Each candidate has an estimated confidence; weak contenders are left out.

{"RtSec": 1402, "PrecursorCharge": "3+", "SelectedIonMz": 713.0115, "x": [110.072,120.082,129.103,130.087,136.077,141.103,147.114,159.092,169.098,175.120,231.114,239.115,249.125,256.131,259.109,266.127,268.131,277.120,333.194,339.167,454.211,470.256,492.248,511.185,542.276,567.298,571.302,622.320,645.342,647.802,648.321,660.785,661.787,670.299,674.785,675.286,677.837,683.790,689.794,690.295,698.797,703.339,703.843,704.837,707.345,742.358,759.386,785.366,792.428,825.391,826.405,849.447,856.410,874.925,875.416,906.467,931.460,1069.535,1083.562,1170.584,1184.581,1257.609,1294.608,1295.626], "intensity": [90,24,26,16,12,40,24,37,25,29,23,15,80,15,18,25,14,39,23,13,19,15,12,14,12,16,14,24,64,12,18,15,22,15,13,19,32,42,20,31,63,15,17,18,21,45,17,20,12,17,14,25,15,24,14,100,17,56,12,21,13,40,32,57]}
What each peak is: 110.07 is imm H; 120.08 is imm F; 129.10 is y1-H2O; 130.09 is y1-NH3; 147.11 is y1; 159.09 is imm W; 249.13 is a2; 259.11 is b2-H2O; 277.12 is b2; 333.19 is y2; 470.26 is y3; 571.30 is y4; 703.34 is y12-NH3++; 703.84 is y12-NH3++ iso1; 825.39 is b7-H2O
Hits:
1) EFISTHQPDSSSHLTHWK 0.90
Molecular formula: C95H137N27O30 | Monoisotopic mass: 2136.0025 Da | Explained intensity: 27% | Bond coverage: 5 of 17 | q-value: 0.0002 | Species: Saccharomyces cerevisiae | Precursor neutral mass: 2136.013 Da

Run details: The sample analysed here came from Saccharomyces cerevisiae. Experimental condition: material: mitochondria; genotype: fmp40 deletion; method: Orbitrap Exploris 480, DDA positive mode. Cleavage enzyme: trypsin. Acquired with HCD fragmentation.